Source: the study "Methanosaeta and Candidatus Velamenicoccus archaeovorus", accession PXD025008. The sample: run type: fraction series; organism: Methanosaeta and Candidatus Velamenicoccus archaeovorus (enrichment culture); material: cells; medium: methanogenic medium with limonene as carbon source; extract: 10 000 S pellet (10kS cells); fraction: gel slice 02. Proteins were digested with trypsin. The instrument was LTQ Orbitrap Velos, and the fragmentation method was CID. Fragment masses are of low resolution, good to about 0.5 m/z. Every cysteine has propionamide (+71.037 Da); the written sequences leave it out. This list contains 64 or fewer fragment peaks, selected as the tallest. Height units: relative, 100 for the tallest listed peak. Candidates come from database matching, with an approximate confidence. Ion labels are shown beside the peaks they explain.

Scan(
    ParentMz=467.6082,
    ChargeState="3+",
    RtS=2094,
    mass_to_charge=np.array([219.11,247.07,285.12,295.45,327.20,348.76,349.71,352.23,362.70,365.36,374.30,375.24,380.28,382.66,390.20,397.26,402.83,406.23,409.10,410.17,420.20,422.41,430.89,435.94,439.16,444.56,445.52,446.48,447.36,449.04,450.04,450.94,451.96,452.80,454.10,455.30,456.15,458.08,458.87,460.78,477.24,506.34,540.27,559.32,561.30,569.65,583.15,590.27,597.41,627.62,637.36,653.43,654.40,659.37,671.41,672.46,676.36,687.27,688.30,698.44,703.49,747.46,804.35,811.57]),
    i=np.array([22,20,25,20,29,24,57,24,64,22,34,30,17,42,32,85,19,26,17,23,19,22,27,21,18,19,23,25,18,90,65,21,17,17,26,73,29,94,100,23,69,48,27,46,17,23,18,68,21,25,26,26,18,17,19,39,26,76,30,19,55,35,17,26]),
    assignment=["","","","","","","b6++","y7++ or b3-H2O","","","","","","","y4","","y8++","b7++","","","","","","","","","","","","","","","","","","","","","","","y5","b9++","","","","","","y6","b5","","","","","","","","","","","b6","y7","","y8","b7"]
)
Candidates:
  KLQNITLLSGGEK (99%)
Formula: C61H109N17O20 | Theoretical neutral mass: 1399.8035 Da | Matched intensity: 22% | Bond coverage: 5 of 12 | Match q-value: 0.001 | Measured neutral mass: 1399.803 Da | Order not shown by the fragments: K1-I5, G10-K13